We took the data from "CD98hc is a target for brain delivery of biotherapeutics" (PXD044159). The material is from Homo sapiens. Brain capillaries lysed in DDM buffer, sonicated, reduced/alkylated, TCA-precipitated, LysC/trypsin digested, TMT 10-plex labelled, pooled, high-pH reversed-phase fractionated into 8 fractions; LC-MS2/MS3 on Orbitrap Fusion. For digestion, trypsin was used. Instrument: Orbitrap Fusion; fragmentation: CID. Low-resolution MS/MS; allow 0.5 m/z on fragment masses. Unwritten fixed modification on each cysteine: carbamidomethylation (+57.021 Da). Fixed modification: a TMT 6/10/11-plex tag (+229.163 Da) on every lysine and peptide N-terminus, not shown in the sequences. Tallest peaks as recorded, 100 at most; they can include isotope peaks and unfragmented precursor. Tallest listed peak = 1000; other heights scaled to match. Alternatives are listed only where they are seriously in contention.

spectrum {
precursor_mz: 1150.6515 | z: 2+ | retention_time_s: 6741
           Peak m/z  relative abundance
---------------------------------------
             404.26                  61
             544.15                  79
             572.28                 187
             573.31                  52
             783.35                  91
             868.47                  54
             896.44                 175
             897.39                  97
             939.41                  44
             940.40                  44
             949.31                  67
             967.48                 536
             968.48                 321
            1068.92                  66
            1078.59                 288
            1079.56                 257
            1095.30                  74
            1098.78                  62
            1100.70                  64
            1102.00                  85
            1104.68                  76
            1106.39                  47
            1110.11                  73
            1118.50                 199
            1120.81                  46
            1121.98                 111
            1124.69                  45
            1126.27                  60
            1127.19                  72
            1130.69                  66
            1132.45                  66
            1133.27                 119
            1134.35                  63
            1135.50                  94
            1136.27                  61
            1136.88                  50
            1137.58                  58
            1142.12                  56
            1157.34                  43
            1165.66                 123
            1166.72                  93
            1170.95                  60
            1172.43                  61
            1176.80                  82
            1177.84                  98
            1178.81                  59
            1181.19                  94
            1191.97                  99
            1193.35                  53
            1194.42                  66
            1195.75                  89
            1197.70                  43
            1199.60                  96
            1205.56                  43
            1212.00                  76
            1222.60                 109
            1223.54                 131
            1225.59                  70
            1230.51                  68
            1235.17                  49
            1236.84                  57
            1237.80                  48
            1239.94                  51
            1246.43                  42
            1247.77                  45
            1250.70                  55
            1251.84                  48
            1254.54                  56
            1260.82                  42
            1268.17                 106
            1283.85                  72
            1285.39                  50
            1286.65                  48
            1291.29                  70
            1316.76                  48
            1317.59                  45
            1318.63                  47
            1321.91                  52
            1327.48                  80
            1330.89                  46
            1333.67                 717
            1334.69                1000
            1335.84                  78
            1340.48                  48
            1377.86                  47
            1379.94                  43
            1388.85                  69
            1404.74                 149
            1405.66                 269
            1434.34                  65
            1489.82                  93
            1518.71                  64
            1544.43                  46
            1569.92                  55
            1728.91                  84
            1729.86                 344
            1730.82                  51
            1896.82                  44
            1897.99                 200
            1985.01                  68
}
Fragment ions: [(1078.59, "y10"), (1165.66, "y11 +S"), (1333.67, "y13 +PA"), (1404.74, "y14 +A"), (1728.91, "y17 +PNL"), (404.26, "b2 +SS"), (572.28, "b4 +PA"), (783.35, "b6 +PN"), (896.44, "b7 +L"), (967.48, "b8 +A"), (1135.50, "b10 +PA"), (1222.60, "b11 +S"), (1316.76, "y13-NH3"), (1118.50, "b10-NH3"), (1205.56, "b11-NH3"), (868.47, "a7"), (939.41, "a8"), (573.31, "b4 13C"), (897.39, "b7 13C"), (968.48, "b8 13C"), (1166.72, "y11 13C"), (1317.59, "y13-NH3 13C")]
Rank 1: SSPAPNLAPASPGPAQLQLVR
Match confidence: fairly confident, 90%
Other candidates: none found
Mods: only the fixed ones; Protein match: KN motif and ankyrin repeat domain-containing protein 3 (KANK3, Q6NY19); Location: 167-187; Organism: Homo sapiens; Order taken from the database: S1-S2, P3-A4, P5-N6, P9-A10, P12-R21